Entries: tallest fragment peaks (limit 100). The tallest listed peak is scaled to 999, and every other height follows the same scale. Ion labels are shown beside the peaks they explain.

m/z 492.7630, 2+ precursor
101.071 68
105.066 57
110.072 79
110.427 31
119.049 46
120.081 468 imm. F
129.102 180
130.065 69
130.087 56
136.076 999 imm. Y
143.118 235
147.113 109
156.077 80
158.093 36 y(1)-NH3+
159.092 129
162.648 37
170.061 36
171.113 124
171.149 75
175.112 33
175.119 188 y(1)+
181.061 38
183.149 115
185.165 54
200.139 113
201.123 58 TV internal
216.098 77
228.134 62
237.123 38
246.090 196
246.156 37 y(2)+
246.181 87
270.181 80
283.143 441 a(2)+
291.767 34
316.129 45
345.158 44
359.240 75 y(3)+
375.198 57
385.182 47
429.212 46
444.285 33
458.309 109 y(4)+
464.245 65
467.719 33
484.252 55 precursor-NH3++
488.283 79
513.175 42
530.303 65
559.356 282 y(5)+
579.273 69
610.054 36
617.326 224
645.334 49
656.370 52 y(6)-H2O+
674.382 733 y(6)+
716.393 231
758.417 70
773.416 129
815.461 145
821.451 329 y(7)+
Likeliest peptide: YFDTVLAR
Confidence: 0.99
Modified residues: none
Molecular formula: C46H69N11O13
Bond coverage: 7 of 7
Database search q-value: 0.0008
Order not shown by the fragments: none

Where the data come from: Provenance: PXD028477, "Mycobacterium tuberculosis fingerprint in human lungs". The study covers Homo sapiens and Mycobacterium tuberculosis H37Rv. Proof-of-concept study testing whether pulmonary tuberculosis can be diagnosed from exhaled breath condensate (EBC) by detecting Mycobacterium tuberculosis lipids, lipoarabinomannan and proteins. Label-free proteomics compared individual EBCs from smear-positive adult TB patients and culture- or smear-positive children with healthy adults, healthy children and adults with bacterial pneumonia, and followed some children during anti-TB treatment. Conditions of this sample: material: exhaled breath condensate; extract: total protein, trypsin digest. Cleavage enzyme: trypsin. Instrument for these spectra: Q Exactive HF-X.